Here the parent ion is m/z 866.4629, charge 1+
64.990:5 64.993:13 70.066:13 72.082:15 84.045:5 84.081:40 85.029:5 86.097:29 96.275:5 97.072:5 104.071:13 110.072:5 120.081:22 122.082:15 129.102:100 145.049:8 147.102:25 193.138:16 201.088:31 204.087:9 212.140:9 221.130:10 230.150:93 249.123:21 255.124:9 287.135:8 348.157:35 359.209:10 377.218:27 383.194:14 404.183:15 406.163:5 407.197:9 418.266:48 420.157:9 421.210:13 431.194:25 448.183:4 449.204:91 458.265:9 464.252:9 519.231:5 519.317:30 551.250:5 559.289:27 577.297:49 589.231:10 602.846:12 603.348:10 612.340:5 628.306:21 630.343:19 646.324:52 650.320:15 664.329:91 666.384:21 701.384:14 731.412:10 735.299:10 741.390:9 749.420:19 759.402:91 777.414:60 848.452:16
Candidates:
  AEFTKSIA [very high]
Mods: none
Chemical formula: C39H63N9O13
Calculated mass: 865.4545 Da
Cleavages seen: 6 of 7
Taxon: Homo sapiens
Precursor neutral mass: 865.456 Da
Residues the ladder does not order: A1-E2
Assignments:
84.045 → imm E-H2O
84.081 → imm K-NH3
86.097 → imm L/I
120.081 → imm F
201.088 → b2
212.140 → internal-TK-H2O
221.130 → internal-FT-CO
230.150 → internal-TK
249.123 → internal-FT
348.157 → b3
359.209 → internal-FTK-H2O
377.218 → internal-FTK
418.266 → y4
421.210 → a4
431.194 → b4-H2O
449.204 → b4
464.252 → internal-FTKS
519.317 → y5
559.289 → b5-H2O
577.297 → b5
646.324 → b6-H2O
664.329 → b6
666.384 → y6
749.420 → a7
759.402 → b7-H2O
777.414 → b7
848.452 → p-H2O
Apparently also in the isolation window: SEVGSM[Oxidation]GAL, charge 1, m/z 866.39; its peaks: y4 407.197, y6 551.250, y7 650.320, b8 735.299

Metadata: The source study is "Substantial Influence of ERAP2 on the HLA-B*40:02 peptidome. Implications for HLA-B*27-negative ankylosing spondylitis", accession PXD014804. This one is from Homo sapiens. Recorded for this sample: strain: HMy2.C1R transfected with HLA-B*40:02; material: B lymphoblastoid cells; extract: HLA class I-bound peptides (W6/32 immunoaffinity, acid elution). These are peptides measured without any protease digest. Instrument: Q Exactive, HCD.